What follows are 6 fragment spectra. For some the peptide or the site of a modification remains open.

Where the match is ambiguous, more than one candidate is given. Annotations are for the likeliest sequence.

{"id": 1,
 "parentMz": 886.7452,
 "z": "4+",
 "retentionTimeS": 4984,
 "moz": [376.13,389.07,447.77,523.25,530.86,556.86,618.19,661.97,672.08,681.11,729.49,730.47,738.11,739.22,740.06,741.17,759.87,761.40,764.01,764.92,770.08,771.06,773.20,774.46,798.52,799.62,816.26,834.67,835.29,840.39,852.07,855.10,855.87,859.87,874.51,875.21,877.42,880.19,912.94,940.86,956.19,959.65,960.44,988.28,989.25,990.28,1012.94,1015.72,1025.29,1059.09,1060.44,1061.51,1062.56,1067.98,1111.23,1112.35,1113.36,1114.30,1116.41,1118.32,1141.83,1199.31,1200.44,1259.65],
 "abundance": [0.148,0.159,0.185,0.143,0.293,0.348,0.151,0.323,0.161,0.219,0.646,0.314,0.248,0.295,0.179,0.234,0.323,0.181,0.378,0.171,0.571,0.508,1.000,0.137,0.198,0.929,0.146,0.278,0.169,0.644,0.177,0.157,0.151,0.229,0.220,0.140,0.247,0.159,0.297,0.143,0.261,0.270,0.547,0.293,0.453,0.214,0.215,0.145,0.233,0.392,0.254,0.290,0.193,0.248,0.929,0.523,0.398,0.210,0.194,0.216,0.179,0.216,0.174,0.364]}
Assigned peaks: 912.94 is y17++, 1012.94 is y19++ +LS, 1111.23 is y21++ +PV, 770.08 is y22+++ +S, 1259.65 is y24++ +PL, 840.39 is y24+++, 661.97 is b10++, 759.87 is b12++ +PV, 1015.72 is b17++
Call: [+229.1629]-HPPSYTLPLSPVLSPTLPAEAPTTQVPHLPR as its M+1 isotope
P(correct): 0.35

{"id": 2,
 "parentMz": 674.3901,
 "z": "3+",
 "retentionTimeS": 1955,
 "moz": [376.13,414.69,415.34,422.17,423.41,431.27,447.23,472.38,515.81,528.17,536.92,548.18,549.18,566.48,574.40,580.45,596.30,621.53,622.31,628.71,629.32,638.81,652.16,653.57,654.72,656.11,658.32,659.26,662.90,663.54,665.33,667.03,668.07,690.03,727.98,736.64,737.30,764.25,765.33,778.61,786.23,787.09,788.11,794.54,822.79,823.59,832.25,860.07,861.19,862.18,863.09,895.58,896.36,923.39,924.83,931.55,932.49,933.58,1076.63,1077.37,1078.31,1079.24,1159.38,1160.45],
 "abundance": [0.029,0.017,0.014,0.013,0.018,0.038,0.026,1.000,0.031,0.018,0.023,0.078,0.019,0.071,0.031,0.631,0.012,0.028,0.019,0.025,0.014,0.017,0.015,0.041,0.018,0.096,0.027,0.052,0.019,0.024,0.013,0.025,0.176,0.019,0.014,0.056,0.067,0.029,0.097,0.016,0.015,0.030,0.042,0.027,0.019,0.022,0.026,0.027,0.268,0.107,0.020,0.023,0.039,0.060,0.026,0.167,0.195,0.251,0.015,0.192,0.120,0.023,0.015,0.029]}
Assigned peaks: 376.13 is y1+ +K[+229.1629], 447.23 is y2+ +A, 548.18 is y3+ +T, 764.25 is y5+ +SE, 861.19 is y6+ +P, 431.27 is y6++, 1077.37 is y8+ +SE, 472.38 is b5++, 515.81 is b6++ +S, 580.45 is b7++ +E, 628.71 is b8++ +P, 659.26 is y4-H2O+, 668.07 is prec-H2O+++, 549.18 is y3+ iso1, 862.18 is y6+ iso1, 1078.31 is y8+ iso1
Call: [+229.1629]-AGK[+229.1629]LDSEPSETAK[+229.1629] as its M+1 isotope
P(correct): 0.99
Formula: C79[13C]12H153N18[15N]3O29; Bonds covered: 7 of 12; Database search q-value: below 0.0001; Source protein: Capping protein-inhibiting regulator of actin dynamics (Cracd, Q5PR69); Organism: Mus musculus

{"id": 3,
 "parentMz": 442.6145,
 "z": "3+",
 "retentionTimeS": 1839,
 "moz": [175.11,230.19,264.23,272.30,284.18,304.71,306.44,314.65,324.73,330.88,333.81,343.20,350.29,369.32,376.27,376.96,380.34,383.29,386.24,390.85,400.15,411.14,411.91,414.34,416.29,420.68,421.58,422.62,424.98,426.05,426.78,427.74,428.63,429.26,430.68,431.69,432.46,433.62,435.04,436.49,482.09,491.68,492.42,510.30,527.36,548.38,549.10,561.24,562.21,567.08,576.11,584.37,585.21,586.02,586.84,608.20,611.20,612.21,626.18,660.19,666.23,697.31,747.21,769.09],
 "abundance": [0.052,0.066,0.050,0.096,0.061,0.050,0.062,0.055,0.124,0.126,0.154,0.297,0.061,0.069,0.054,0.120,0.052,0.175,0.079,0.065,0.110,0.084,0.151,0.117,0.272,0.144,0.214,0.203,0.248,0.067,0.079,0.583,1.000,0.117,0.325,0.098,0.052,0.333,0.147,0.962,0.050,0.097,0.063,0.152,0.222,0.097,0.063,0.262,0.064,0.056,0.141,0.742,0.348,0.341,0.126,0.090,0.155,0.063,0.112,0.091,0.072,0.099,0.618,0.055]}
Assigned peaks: 175.11 is y1+ +R, 272.30 is y2+ +P, 527.36 is y4+ +VR, 264.23 is y4++, 314.65 is y5++ +T, 350.29 is y6++ +A, 491.68 is y9++ +VPS, 343.20 is b1+ +[+229.1629]-L, 697.31 is b5+, 400.15 is b6++ +T, 576.11 is b9++ +VRP, 510.30 is y4-NH3+, 414.34 is a2+, 436.49 is prec-H2O+++
Call: [+229.1629]-LVPSATVRPR as its M+1 isotope
P(correct): 0.99
Formula: C56[13C]4H106N17[15N]O15; Bonds covered: 6 of 9; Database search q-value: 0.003; Source protein: Alanine--tRNA ligase, mitochondrial (Aars2, Q14CH7); Organism: Mus musculus

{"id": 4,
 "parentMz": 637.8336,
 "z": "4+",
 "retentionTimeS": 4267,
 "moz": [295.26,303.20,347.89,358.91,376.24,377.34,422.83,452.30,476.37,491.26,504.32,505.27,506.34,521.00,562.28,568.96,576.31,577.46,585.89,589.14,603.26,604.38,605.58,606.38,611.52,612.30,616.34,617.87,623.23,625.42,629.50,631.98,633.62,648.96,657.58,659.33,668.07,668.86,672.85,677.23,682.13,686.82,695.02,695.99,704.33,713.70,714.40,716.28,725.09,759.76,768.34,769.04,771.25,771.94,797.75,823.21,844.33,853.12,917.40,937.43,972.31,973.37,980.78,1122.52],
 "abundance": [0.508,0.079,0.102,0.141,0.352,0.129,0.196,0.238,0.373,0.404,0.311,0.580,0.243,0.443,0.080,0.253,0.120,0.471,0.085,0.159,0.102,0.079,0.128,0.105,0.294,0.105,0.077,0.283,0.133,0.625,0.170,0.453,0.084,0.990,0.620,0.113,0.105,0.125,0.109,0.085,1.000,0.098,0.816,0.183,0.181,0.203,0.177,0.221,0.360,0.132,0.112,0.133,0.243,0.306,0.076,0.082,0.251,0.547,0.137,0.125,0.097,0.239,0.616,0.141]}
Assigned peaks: 376.24 is y1+ +K[+229.1629], 704.33 is y4+ +N[+0.9840]GR, 452.30 is y6++ +AQ, 521.00 is y7++ +H, 577.46 is y8++ +I, 657.58 is y9++ +C[+57.0215], 476.37 is y10+++ +L, 771.25 is y11++ +D, 853.12 is y12++ +Y, 917.40 is y13++ +Q, 686.82 is y15+++ +PQ, 491.26 is b2+ +[+229.1629]-NF, 716.28 is b4+ +PQ, 844.33 is b5+ +Q, 1122.52 is b7+ +YD, 725.09 is b16+++, 980.78 is b14++ or y14++, 633.62 is prec-H2O++++, 377.34 is y1+ iso1
Call: [+229.1629]-NFPQQYDLC[+57.0215]IHAQN[+0.9840]GRK[+229.1629]
P(correct): 0.99
Formula: C106[13C]8H176N30[15N]2O32S; Bonds covered: 11 of 16; Source protein: Zinc finger CCCH type containing 7B (Zc3h7b, F8VPP8); Organism: Mus musculus

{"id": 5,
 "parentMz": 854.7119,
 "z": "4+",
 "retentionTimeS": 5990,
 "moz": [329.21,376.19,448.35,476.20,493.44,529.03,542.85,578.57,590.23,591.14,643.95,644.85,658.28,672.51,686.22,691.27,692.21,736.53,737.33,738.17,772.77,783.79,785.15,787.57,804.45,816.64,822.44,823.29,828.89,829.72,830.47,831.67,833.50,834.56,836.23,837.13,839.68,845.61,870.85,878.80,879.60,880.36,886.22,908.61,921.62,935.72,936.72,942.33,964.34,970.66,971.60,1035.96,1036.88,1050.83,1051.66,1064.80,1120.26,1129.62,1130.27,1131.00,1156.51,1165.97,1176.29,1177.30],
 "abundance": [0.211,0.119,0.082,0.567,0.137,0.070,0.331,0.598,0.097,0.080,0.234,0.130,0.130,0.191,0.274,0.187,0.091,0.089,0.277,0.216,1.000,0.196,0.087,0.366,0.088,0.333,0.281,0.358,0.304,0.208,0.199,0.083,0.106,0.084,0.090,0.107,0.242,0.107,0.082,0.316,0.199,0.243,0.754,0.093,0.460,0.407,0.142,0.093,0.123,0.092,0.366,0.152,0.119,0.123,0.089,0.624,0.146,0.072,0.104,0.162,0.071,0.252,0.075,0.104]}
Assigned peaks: 376.19 is y1+ +K[+229.1629], 590.23 is y3+ +TI, 691.27 is y4+ +T, 804.45 is y5+ +I, 822.44 is y12++, 878.80 is y13++ +L, 935.72 is y14++ +I, 1035.96 is y16++ +EA, 1129.62 is y18++ +MG, 493.44 is b7++, 542.85 is b8++ +V, 578.57 is b9++ +A, 643.95 is b10++ +M, 672.51 is b11++ +G, 772.77 is b13++ +EA, 828.89 is b14++ +I, 970.66 is b17++ +LAV, 1050.83 is b18++ +C[+57.0215], 737.33 is y10++ or b12++, 692.21 is y4+ iso1
Call: [+229.1629]-RVDVNTAVAMGEAILAVC[+57.0215]HPDC[+57.0215]ITTIK[+229.1629] as its M+3 isotope
P(correct): 0.98
Formula: C141[13C]8H252N38[15N]2O44S3; Bonds covered: 14 of 26; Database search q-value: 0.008; Source protein: Microtubule-actin cross-linking factor 1, isoforms 6/7 (Macf1, Q69ZZ9); Organism: Mus musculus

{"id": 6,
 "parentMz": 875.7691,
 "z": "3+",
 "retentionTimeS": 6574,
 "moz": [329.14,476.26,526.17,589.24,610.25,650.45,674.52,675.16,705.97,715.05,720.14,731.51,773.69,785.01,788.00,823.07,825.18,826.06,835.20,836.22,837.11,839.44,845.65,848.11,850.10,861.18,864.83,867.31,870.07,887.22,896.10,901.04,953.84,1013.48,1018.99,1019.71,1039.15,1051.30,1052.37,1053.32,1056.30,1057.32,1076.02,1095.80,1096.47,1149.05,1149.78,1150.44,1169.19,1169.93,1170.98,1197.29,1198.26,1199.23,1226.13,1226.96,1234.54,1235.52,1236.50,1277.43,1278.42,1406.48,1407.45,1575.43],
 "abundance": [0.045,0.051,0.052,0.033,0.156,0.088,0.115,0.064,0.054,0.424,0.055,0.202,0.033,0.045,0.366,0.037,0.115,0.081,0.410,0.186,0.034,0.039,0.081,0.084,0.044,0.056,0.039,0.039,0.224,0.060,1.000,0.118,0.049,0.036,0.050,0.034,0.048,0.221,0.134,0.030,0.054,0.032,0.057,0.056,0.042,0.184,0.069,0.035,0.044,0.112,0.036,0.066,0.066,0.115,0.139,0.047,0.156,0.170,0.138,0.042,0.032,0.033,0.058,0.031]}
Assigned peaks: 825.18 is y6+, 1051.30 is y8+ +PE, 526.17 is y8++, 1277.43 is y10+ +LI, 715.05 is y11++ +E[+21.9819], 896.10 is y14++ +SC[+57.0215]D, 1018.99 is y16++ +MD, 1149.05 is y18++ +FI, 329.14 is b1+ +[+229.1629]-V, 476.26 is b2+ +F, 589.24 is b3+ +I, 720.14 is b4+ +M, 835.20 is b5+ +D, 1197.29 is b8+ +SC[+57.0215]D, 674.52 is b9++ +E[+21.9819], 731.51 is b10++ +L, 788.00 is b11++ +I, 901.04 is b13++ +PE, 1095.80 is b16++ +YLN, 1169.93 is b17++ +F, 1226.13 is b18++ +I, 1052.37 is y8+ iso1, 1278.42 is y10+ iso1
Call: [+229.1629]-VFIMDSC[+57.0215]DELIPEYLNFIR with a sodium ion in place of a proton (+21.982 Da); the site is not settled
P(correct): 0.90
Source protein: Heat shock protein HSP 90-beta (Hsp90ab1, P11499); Organism: Mus musculus

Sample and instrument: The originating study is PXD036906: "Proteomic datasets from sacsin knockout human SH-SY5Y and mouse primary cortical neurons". The origin of the sample is Mus musculus. Enzymatic digestion was performed using trypsin. The experiment used CID for fragmentation. Fragment m/z values are accurate only to about 0.5.